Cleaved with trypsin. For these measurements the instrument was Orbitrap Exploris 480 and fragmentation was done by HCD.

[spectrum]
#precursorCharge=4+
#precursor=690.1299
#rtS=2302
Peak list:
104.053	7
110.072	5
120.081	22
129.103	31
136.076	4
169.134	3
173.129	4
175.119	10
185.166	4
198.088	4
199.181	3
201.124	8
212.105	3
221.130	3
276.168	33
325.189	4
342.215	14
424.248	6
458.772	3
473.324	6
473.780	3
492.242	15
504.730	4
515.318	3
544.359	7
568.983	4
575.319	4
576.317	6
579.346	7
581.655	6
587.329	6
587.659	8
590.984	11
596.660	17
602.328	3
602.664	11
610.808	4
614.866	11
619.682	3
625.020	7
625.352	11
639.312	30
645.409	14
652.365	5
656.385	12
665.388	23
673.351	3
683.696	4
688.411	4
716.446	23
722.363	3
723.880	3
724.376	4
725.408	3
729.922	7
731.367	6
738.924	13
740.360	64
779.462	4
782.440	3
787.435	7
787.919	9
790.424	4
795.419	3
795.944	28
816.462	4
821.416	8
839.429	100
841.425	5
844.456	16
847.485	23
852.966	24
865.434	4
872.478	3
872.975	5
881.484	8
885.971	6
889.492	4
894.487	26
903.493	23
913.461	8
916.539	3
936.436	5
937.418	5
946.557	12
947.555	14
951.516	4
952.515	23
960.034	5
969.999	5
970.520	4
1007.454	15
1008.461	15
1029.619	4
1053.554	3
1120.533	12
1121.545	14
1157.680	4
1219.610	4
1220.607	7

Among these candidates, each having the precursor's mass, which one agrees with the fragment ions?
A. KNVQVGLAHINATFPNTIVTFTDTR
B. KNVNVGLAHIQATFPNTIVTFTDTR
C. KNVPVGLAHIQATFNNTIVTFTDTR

KNVPVGLAHIQATFNNTIVTFTDTR (C).

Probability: 0.99
Assignments:
110.072: imm(H)
120.081: imm(F)
173.129: int VT-CO
175.119: y1
201.124: int VT
276.168: y2
325.189: b3-NH3
342.215: b3
458.772: b9++
492.242: y4
515.318: b10++
568.983: b16+++
579.346: b11++
602.664: b17+++
614.866: b12++
639.312: y5
656.385: b13-H2O++
665.388: b13++
729.922: b14-H2O++
738.924: b14++
740.360: y6
787.435: b15-NH3++
795.944: b15++
821.416: y7-H2O
839.429: y7
844.456: b16-NH3++
852.966: b16++
894.487: b17-H2O++
903.493: b17++
916.539: b9
951.516: b18-NH3++
952.515: y8
960.034: b18++
1029.619: b10
1053.554: y9
1157.680: b11
Looks chimeric with: KLMDGEFDAIVMATAGLKR, charge 3, m/z 689.37; its peaks: y4 473.324, y5 544.359, y6 645.409, y7 716.446, y8 847.485, y9 946.557, b9 1007.454, b10 1120.533, b11 1219.610